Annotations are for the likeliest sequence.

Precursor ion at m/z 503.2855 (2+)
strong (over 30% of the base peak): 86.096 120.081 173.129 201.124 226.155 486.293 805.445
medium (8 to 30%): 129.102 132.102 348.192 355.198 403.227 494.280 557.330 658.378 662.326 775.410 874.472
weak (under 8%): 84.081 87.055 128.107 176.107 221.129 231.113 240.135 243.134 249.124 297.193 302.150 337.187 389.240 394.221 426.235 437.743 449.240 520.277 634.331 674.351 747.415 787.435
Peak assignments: 132.102 -> y1+ +I | 389.240 -> y3+ +KE | 486.293 -> y4+ +P | 557.330 -> y5+ +A | 658.378 -> y6+ +T | 805.445 -> y7+ +F | 403.227 -> y7++ | 201.124 -> b2+ +SI | 348.192 -> b3+ +F | 449.240 -> b4+ +T | 520.277 -> b5+ +A | 874.472 -> b8+ +PKE | 243.134 -> y2-H2O+ | 787.435 -> y7-H2O+ | 394.221 -> y7-H2O++ | 173.129 -> a2+ | 494.280 -> precursor-H2O++ | 221.129 -> int(FT-CO) | 226.155 -> int(PK) | 231.113 -> int(FT-H2O) | 249.124 -> int(FT) | 297.193 -> int(APK) | 337.187 -> int(PKE-H2O) | 355.198 -> int(PKE) | 426.235 -> int(APKE) | 84.081 -> K-NH3 immonium | 86.096 -> L/I immonium | 120.081 -> F immonium
Match: SIFTAPKEI
How sure: 99%
Modifications: none
Error: +2.2 ppm
Share of listed intensity explained: 85%
Bonds covered: 6 of 8
Organism: Homo sapiens

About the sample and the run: The biological material was derived from Homo sapiens. Recorded for this sample: run type: fraction series; strain: SK-N-MC expressing HLA-A*02:01; material: cells; health: Ewing sarcoma; treatment: interferon gamma; dose: 100 IU/mL; time: 24 h; extract: HLA class I peptides (bb7.2 immunoprecipitation); fraction: 2. The peptides under study were measured in the absence of a protease digestion step. Tandem mass spectra were obtained on Orbitrap Fusion by means of HCD fragmentation.